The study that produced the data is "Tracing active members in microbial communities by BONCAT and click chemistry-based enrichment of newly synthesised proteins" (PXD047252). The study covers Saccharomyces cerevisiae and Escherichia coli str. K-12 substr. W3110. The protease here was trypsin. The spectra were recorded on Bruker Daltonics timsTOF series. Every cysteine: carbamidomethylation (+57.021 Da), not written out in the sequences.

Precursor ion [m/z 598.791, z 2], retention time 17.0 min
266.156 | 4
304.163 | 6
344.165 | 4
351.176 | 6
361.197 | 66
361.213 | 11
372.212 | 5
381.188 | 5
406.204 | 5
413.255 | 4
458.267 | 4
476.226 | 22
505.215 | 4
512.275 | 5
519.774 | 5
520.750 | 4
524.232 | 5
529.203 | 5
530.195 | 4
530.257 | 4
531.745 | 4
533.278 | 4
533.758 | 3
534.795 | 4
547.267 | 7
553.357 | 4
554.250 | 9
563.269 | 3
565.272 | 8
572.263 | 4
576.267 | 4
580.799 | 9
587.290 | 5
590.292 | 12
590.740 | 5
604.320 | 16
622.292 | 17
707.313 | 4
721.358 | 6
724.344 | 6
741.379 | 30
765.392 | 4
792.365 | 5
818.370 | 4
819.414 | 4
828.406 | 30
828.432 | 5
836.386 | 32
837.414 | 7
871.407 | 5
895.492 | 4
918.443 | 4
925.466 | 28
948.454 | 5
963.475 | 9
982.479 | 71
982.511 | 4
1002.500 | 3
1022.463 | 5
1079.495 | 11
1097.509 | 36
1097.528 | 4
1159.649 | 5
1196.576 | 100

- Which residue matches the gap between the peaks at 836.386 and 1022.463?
  The separation is 186.077, consistent with tryptophan (W) at residue mass 186.079.

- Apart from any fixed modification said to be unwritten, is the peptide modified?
  None to report.

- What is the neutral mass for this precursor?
  Taking the proton mass 1.00728 off the m/z and then multiplying by 2 gives 1195.567 Da.

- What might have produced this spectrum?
  VDGPSHKDWR (confident, 99%)

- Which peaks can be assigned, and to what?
  361.197 y2, 381.188 int(HKD), 476.226 y3, 565.272 int(PSHKD), 587.290 y4-NH3, 604.320 y4, 721.358 b7, 724.344 y5-NH3, 741.379 y5, 818.370 b8-H2O, 828.406 y6, 836.386 b8, 925.466 y7, 982.479 y8, 1022.463 b9, 1079.495 y9-H2O, 1097.509 y9, 1196.576 p

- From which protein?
  Glyceraldehyde-3-phosphate dehydrogenase A (gapA, P0A9B4, Escherichia coli), residues 186 to 195; number of other genes with the same peptide: 3.

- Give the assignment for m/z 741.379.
  mz=741.379; ion=y5; description=the last 5 residues (HKDWR), charge 1+

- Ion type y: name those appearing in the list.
  y2, y3, y4, y5, y6, y7, y8 and y9.